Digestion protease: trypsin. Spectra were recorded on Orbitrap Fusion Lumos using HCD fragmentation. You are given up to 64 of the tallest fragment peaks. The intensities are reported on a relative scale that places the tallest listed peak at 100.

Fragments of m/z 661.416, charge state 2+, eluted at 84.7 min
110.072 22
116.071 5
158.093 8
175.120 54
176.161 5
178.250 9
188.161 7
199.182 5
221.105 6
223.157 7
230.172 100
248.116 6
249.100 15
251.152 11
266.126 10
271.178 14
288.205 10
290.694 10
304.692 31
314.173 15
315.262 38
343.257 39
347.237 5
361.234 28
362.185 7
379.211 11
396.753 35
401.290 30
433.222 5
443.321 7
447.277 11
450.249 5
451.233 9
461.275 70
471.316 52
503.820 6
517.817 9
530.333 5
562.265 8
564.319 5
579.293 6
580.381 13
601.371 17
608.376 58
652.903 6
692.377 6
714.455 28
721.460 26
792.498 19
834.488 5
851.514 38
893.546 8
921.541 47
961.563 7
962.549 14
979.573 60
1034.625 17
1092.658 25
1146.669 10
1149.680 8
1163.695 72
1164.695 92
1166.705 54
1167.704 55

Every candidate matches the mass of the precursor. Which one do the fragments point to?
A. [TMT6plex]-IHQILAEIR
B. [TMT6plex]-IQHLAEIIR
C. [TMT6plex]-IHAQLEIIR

(B)
Match counts for b and y ions: 11 for A, 19 for B and 12 for C.

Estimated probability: 0.99
Interpreted peaks:
H immonium	110.072
y1-NH3+	158.093
y1+	175.120
internal HL-CO	223.157
tag ion	230.172
internal HL	251.152
internal QH	266.126
y2-NH3+	271.178
y2+	288.205
internal LAE	314.173
a1+	315.262
b1+	343.257
b4++	361.234
internal QHL	379.211
b5++	396.753
y3+	401.290
a2+	443.321
internal QHLA	450.249
internal HLAE	451.233
b6++	461.275
b2+	471.316
b7++	517.817
y4+	530.333
a3+	580.381
y5+	601.371
b3+	608.376
p-NH3++	652.903
y6+	714.455
b4+	721.460
b5+	792.498
y7-NH3+	834.488
y7+	851.514
a6+	893.546
b6+	921.541
y8-H2O+	961.563
y8-NH3+	962.549
y8+	979.573
b7+	1034.625